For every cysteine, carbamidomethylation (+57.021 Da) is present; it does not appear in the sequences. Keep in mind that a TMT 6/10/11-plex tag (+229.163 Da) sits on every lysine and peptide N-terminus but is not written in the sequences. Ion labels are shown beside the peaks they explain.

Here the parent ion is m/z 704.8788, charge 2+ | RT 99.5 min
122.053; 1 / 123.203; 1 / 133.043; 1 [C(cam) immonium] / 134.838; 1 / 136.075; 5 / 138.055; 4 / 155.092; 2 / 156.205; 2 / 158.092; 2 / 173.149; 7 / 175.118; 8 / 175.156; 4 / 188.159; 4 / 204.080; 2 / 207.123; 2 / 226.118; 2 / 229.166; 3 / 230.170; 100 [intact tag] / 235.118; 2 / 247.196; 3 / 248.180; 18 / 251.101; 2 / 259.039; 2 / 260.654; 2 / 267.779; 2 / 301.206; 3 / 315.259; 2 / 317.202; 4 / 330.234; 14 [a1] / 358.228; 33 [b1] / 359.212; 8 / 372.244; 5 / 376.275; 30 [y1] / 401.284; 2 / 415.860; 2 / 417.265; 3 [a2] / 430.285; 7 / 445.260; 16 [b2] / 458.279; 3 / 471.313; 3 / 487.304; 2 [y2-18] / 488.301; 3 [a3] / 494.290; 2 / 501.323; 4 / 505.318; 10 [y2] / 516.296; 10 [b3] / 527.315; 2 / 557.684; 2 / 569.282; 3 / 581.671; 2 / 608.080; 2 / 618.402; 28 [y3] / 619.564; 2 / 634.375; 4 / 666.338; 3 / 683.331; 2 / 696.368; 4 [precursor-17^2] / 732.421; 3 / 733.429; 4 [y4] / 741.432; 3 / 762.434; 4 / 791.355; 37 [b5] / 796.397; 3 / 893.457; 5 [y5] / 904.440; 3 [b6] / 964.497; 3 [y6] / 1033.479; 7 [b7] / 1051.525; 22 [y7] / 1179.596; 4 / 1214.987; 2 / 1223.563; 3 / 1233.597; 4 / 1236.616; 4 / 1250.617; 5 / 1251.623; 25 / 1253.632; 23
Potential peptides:
* QSACN[+0.9840]LEK (99%)
Elemental formula: C53[13C]8H103N13[15N]2O20S; Monoisotopic mass: 1407.7434 Da; Precursor error: -0.2 ppm; Share of listed intensity explained: 59%; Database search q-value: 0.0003; Observed mass: 1407.743 Da; Order not shown by the fragments: none

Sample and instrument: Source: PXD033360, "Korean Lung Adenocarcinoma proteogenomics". The sample was obtained from Homo sapiens. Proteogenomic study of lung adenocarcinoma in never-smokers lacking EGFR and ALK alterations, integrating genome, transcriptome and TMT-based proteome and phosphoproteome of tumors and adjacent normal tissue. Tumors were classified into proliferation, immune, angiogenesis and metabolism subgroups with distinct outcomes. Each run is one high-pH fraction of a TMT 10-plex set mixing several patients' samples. Conditions of this sample: material: lung tissue; clinical group: never-smoker lung adenocarcinoma without EGFR or ALK alteration; extract: tryptic peptides, high-pH reversed-phase fraction, global proteome; fraction: 1. The proteins were cleaved with trypsin. The measurements used Q Exactive as the mass spectrometer and HCD for fragmentation.